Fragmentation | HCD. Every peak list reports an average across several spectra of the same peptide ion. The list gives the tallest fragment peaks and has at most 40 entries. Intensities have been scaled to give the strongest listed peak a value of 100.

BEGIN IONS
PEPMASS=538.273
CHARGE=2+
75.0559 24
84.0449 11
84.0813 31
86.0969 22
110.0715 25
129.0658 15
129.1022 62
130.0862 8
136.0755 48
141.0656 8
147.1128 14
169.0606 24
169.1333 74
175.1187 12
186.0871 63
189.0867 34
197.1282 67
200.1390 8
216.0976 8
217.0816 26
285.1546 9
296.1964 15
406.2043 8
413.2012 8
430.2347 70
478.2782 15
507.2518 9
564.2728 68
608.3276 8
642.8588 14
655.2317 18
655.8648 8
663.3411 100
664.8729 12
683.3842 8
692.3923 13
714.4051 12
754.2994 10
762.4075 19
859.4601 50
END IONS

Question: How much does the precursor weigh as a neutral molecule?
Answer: 1074.531 Da, where the mass equals 2 times (m/z − 1.00728).

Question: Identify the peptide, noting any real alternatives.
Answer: SEPVVGTGSSR
Est. probability: 0.99

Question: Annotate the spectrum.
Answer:
ion	m/z
y7	663.3411
y9++	430.2347
y6	564.2728
y9	859.4601
a2	189.0867
b2	217.0816
y8	762.4075
internal PVV	296.1964
y1	175.1187
imm. E-H2O	84.0449
y5	507.2518
b4	413.2012
internal GTG	216.0976
y4	406.2043